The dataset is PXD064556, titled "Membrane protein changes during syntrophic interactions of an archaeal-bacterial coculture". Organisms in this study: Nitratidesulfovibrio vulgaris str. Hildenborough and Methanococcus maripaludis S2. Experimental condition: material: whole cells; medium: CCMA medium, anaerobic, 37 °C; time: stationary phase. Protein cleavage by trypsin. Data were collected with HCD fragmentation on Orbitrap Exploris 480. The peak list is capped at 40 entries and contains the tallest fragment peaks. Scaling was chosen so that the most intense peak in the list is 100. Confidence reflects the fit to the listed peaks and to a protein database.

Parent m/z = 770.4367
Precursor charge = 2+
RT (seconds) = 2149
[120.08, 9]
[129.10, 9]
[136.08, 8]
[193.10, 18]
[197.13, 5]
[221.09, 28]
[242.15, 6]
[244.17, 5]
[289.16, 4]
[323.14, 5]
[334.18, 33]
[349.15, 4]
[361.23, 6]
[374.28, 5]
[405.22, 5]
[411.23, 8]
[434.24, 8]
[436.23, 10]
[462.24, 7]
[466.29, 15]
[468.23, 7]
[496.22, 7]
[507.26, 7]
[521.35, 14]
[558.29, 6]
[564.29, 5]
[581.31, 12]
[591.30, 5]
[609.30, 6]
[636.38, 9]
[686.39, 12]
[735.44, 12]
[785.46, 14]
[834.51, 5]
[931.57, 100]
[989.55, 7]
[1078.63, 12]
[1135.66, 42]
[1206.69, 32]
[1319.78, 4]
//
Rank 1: GYLAGFPVVDFKVK
Match confidence: confident
Molecular formula: C76H114N16O18
Calculated monoisotopic mass: 1538.8497 Da
Explained intensity: 84%
Backbone bonds with an ion: 10 of 13
Source protein: Elongation factor G (DVU_0881, Q72DP8)
Observed mass: 1538.859 Da
Order taken from the database: G1-Y2, K12-K14
Marked peaks:
ion	m/z
y3+	374.28
y4+	521.35
y5+	636.38
y6+	735.44
y7+	834.51
y8+	931.57
y8++	466.29
y9+	1078.63
y10+	1135.66
y11+	1206.69
y12+	1319.78
b2+	221.09
b3+	334.18
b4+	405.22
b5+	462.24
b6+	609.30
y1-H2O+	129.10
b6-H2O+	591.30
a2+	193.10
a5+	434.24
a6+	581.31
int(PV)	197.13
int(LAG)	242.15
int(PVVD)	411.23
int(PVVDF)	558.29
int(PVVDFK)	686.39
imm F	120.08
imm Y	136.08